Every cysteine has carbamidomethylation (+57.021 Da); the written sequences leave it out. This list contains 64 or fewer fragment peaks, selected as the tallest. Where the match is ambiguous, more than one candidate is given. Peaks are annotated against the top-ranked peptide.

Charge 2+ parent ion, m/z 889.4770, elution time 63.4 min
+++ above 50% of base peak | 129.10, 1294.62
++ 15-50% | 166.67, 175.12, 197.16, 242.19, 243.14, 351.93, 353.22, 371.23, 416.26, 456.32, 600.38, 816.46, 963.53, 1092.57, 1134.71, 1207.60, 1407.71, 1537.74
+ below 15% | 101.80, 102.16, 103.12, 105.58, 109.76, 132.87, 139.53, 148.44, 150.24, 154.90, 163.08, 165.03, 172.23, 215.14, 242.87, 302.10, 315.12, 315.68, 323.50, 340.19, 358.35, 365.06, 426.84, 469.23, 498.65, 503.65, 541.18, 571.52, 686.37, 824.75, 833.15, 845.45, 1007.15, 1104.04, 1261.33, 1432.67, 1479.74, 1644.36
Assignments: y(1) +R at 175.12, y(4) +GAL at 416.26, y(6) +AI at 600.38, y(8) +SE at 816.46, y(9) +F at 963.53, y(10) +E at 1092.57, y(11) +D at 1207.60, y(12) +S at 1294.62, y(13) +I at 1407.71, b(2) +KL at 242.19, b(3) +E at 371.23, b(6) +ISD at 686.37, b(3)-H2O at 353.22
Peptide call: KLEISDEFSEAIGALR
Match confidence: almost certain, 99%
Modifications: none | Precursor error: +7.7 ppm | Matched intensity: 39% | Backbone bonds with an ion: 10 of 15 | Protein match: EH domain-containing protein 2 (EHD2, Q9NZN4) | Position in protein: 193-208 | Precursor neutral mass: 1776.939 Da | Order not shown by the fragments: K1-L2, S9-E10, A11-I12, G13-L15

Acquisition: Taxonomy: Homo sapiens. Recorded for this sample: clinical group: histologically normal; time: adult; material: esophagus; extract: basic reversed-phase peptide fractionation; method: basic reversed-phase fractionation, LTQ Orbitrap Velos; fraction: 21. Fragmentation used: HCD.